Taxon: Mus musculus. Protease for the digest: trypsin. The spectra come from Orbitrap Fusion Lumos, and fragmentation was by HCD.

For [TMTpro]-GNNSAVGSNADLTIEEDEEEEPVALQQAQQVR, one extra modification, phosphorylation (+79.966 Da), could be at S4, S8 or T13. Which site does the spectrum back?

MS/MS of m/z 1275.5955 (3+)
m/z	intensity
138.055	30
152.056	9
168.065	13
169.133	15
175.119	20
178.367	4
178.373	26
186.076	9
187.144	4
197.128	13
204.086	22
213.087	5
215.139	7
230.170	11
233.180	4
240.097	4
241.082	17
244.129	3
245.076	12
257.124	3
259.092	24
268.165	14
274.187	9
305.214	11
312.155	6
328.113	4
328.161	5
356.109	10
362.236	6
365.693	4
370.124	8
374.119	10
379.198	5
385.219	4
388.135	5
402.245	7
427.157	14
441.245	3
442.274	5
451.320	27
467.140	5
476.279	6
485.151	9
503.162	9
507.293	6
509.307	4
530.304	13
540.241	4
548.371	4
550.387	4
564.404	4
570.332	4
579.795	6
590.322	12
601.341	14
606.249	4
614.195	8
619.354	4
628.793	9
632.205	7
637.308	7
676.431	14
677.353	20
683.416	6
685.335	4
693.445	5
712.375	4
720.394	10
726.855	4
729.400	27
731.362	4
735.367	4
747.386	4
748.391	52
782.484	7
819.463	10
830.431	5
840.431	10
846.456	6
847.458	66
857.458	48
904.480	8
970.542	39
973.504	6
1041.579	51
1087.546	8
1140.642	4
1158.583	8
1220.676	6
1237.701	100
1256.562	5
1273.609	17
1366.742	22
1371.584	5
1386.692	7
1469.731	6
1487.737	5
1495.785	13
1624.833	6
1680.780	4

[TMTpro]-GNNSAVGS[Phospho]NADLTIEEDEEEEPVALQQAQQVR, modified at S8. The observation of b4 at 677.353, b6 at 847.458 and b7 at 904.480 is consistent with S8 and inconsistent with S4. With the modification on S8 there is a fit to b10 at 1256.562 and b11 at 1371.584; with it on T13 there is not.

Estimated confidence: 99%
Assignments:
ion	m/z
y1 +R	175.119
y2 +V	274.187
y3 +Q	402.245
y4 +Q	530.304
y5 +A	601.341
y6 +Q	729.400
y7 +Q	857.458
y8 +L	970.542
y9 +A	1041.579
y10 +V	1140.642
y11 +P	1237.701
y11 2+	619.354
y12 +E	1366.742
y13 +E	1495.785
y14 +E	1624.833
b1 +[TMTpro]-G	362.236
b2 +N	476.279
b3 +N	590.322
b4 +S	677.353
b5 +A	748.391
b6 +V	847.458
b7 +G	904.480
b10 +S[Phospho]NA	1256.562
b11 +D	1371.584
y3-NH3	385.219
y6-NH3	712.375
y7-NH3	840.431
y11-NH3	1220.676
b5-NH3	731.362
b6-NH3	830.431
b8-H3PO4	973.504
b9-H3PO4	1087.546
b10-H3PO4	1158.583
b11-H3PO4	1273.609
b12-H3PO4	1386.692
b13-H3PO4	1487.737
b14-H2O	1680.780
a5	720.394
a6	819.463
internal-PV-CO	169.133
internal-LT-CO	187.144
internal-PV	197.128
internal-LT	215.139
internal-EE-H2O	241.082
internal-ED	245.076
internal-QQ	257.124
internal-EE	259.092
internal-PVA	268.165
internal-QQA	328.161
internal-EED-H2O	356.109
internal-EEE-H2O	370.124
internal-EED	374.119
internal-EEE	388.135
internal-ALQQ	441.245
internal-EEDE	503.162
internal-PVALQ	509.307
tag ion	305.214